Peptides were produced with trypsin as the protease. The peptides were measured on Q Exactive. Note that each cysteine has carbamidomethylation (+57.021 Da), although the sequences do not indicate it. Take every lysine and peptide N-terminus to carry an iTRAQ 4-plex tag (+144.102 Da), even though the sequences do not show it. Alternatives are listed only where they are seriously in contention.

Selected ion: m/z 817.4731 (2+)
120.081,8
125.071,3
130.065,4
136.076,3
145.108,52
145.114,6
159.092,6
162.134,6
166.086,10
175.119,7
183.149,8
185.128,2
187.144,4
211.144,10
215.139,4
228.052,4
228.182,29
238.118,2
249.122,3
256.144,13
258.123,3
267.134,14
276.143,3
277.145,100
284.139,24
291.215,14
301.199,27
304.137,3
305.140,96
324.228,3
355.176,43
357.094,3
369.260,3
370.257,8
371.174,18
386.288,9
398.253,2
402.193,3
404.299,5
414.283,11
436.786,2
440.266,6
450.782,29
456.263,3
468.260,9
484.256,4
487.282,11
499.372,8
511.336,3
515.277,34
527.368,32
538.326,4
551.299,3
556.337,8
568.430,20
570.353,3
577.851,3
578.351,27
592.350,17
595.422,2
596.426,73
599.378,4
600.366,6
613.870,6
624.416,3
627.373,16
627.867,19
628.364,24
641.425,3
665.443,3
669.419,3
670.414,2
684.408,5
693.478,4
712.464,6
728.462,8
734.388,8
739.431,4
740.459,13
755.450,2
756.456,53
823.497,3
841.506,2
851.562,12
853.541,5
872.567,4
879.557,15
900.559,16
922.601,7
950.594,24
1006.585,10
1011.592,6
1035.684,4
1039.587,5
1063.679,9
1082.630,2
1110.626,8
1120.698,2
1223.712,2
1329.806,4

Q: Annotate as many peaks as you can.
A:
y1 +F 166.086
y2 +T 267.134
y6 734.388
y7 +K 1006.585
y10 +PLL 1329.806
b1 +C 305.140
b2 +P 402.193
b3 +L 515.277
b4 +L 628.364
b5 +K 900.559
b5++ 450.782
b7++ +PW 592.350
b8++ +A 627.867
b9++ +L 684.408
y2-H2O 249.122
a1 277.145
a3 487.282
a4 600.366
a5 872.567
int. PLL 324.228
int. PWA 355.176
int. PWAL 468.260
int. LLK 499.372
int. KPW 556.337
int. PLLK 596.426
int. KPWA 627.373
int. LKPW 669.419
int. PLLKP 693.478
int. PLLKPW 879.557
F immonium 120.081
W immonium 159.092
tag ion 145.108

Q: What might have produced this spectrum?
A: {"CPLLKPWALTF": "99%"}

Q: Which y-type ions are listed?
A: y1, y2, y6, y7 and y10.